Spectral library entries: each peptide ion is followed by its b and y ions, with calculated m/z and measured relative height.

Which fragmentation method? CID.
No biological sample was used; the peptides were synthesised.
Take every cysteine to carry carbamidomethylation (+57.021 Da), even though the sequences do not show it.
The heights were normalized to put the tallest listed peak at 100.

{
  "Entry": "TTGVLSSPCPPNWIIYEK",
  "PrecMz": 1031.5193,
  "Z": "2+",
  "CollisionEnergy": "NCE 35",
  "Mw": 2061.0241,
  "mzs": [359.1925, 439.2187, 472.2766, 552.3028, 559.3086, 646.3406, 665.3868, 708.8527, 743.3934, 752.3687, 795.8847, 851.4662, 852.4267, 901.9609, 903.4241, 930.4717, 1000.4768, 1062.5619, 1159.6146, 1211.5725, 1319.6453, 1397.6519, 1416.6980, 1503.7301, 1510.7358, 1590.7621, 1623.8199, 1703.8462, 1786.8833, 1915.9259],
  "intensities": [1, 11, 4, 8, 1, 7, 4, 6, 2, 4, 1, 3, 12, 2, 10, 8, 2, 1, 38, 1, 4, 3, 100, 25, 8, 22, 11, 5, 2, 2],
  "ion": ["b4", "y3", "b5", "y4", "b6", "b7", "y5", "y11^2+", "b8", "y12^2+", "y13^2+", "y6", "y14^2+", "y15^2+", "b9", "y16^2+", "b10", "y8", "y9", "b12", "y10", "b13", "y11", "y12", "b14", "y13", "b15", "y14", "b16", "b17"]
}

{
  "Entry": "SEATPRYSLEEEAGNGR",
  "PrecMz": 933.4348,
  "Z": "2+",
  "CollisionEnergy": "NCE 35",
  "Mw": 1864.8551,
  "mzs": [403.2048, 474.2419, 603.2845, 642.3206, 690.8287, 696.8175, 732.3271, 739.3552, 760.8468, 789.8790, 805.3839, 817.8683, 825.3975, 846.3790, 861.3697, 889.9188, 892.4159, 974.4537, 1005.5000, 1061.4858, 1134.5426, 1224.5491, 1263.5852, 1392.6278, 1463.6649, 1520.6864, 1634.7292, 1691.7507],
  "intensities": [2, 19, 16, 4, 2, 1, 22, 12, 1, 6, 3, 2, 100, 2, 6, 13, 7, 5, 4, 13, 21, 15, 17, 25, 5, 4, 3, 5],
  "ion": ["y4", "y5", "y6", "b6", "y12^2+", "b12^2+", "y7", "y13^2+", "b14^2+", "y14^2+", "b7", "b15^2+", "y15^2+", "b16^2+", "y8", "y16^2+", "b8", "y9", "b9", "y10", "b10", "y11", "b11", "b12", "b13", "b14", "b15", "b16"]
}

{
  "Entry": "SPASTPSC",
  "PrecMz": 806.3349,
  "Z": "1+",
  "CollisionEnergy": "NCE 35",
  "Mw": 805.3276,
  "mzs": [256.1292, 266.0805, 363.1333, 444.2089, 464.1810, 541.2617, 551.2130, 622.2501, 628.2937, 719.3029],
  "intensities": [6, 5, 100, 24, 21, 2, 6, 6, 11, 1],
  "ion": ["b3", "y2", "y3", "b5", "y4", "b6", "y5", "y6", "b7", "y7"]
}

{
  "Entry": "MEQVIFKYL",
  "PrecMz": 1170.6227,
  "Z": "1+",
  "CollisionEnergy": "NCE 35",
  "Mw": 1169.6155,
  "mzs": [389.1489, 488.2173, 570.3286, 601.3014, 683.4127, 748.3698, 782.4811, 876.4648, 910.5397, 1039.5823],
  "intensities": [12, 19, 9, 19, 1, 32, 2, 18, 4, 100],
  "ion": ["b3", "b4", "y4", "b5", "y5", "b6", "y6", "b7", "y7", "y8"]
}

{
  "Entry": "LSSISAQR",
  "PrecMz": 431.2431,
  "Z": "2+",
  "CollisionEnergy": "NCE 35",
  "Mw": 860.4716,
  "mzs": [175.1190, 201.1234, 288.1554, 303.1775, 331.1850, 374.2146, 401.2395, 461.2467, 488.2715, 559.3086, 574.3307, 661.3628, 748.3948],
  "intensities": [11, 37, 6, 11, 17, 29, 14, 86, 6, 3, 20, 100, 17],
  "ion": ["y1", "b2", "b3", "y2", "y6^2+", "y3", "b4", "y4", "b5", "b6", "y5", "y6", "y7"]
}

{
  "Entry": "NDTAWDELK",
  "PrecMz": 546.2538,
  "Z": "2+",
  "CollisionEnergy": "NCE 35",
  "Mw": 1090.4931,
  "mzs": [230.0771, 260.1969, 331.1248, 389.2395, 402.1619, 431.7189, 489.2324, 504.2664, 588.2413, 690.3457, 703.2682, 761.3828, 832.3108, 862.4305, 945.3948, 977.4575],
  "intensities": [45, 9, 20, 12, 15, 4, 10, 29, 12, 73, 21, 67, 8, 100, 14, 4],
  "ion": ["b2", "y2", "b3", "y3", "b4", "y7^2+", "y8^2+", "y4", "b5", "y5", "b6", "y6", "b7", "y7", "b8", "y8"]
}